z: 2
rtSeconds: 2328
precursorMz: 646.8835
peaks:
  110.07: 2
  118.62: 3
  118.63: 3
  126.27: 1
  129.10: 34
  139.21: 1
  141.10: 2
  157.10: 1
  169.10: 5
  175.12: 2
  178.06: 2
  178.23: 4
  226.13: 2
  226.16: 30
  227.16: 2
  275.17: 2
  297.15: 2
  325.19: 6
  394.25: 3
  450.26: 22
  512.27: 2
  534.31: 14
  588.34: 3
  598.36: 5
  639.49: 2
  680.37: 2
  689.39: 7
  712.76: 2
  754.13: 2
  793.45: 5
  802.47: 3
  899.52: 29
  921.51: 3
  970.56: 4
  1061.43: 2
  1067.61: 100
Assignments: 275.17 (y2), 588.34 (y5), 689.39 (y6), 802.47 (y7), 899.52 (y8), 450.26 (y8++), 970.56 (y9), 1067.61 (y10), 534.31 (y10++), 598.36 (y11++), 226.16 (b2), 394.25 (b4), 129.10 (y1-H2O), 141.10 (int(PA-CO)), 169.10 (int(PA)), 512.27 (int(PITAE))
Candidate: PKPAPITAEIQK
Assignment confidence: almost certain, 99%
PTMs: none; Molecular formula: C59H101N15O17; Calculated monoisotopic mass: 1291.7500 Da; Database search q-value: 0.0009; Order taken from the database: A8-I10, Q11-K12

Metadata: Enzymatic digestion was performed using trypsin. Mass spectrometer Orbitrap Fusion Lumos, fragmentation HCD.